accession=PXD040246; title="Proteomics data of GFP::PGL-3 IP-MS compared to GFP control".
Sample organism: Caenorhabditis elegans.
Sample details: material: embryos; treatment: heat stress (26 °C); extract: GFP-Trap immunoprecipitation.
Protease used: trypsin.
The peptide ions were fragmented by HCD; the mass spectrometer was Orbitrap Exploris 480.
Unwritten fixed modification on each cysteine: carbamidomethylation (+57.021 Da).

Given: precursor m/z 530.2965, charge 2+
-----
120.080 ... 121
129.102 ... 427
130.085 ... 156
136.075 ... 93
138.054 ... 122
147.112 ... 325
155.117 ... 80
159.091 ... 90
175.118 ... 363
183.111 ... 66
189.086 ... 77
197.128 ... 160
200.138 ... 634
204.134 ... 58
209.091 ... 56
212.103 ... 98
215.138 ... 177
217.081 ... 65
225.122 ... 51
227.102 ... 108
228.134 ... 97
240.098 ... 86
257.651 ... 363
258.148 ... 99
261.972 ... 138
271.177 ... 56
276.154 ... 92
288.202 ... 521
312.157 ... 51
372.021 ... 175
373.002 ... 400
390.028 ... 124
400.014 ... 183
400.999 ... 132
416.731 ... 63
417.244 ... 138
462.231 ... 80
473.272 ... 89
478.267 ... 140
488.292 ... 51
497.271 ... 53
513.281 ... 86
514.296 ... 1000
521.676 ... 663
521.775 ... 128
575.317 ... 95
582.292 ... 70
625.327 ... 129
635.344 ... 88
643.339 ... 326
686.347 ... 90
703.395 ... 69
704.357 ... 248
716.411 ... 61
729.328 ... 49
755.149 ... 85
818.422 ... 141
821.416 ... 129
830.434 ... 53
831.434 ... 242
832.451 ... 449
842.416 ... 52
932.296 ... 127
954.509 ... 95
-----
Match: NLKELWEK
Assignment confidence: very high, 99%
Lower-ranked matches: n/a
Chemical formula: C49H78N12O14
Monoisotopic mass: 1058.5760 Da
Backbone bonds with an ion: 7 of 7
From protein: 26S proteasome non-ATPase regulatory subunit 13 (rpn-9, Q22253)
Protein positions: 24-31
Organism: Caenorhabditis elegans
Precursor neutral mass: 1058.578 Da
Residues the ladder does not order: none
Ion assignments:
  129.10 y1-H2O
  130.09 y1-NH3
  147.11 y1
  159.09 W immonium
  200.14 a2
  228.13 b2
  276.15 y2
  416.73 y6^2+
  462.23 y3
  473.27 y7^2+
  521.78 prec-NH3^2+
  575.32 y4
  686.35 y5-H2O
  704.36 y5
  832.45 y6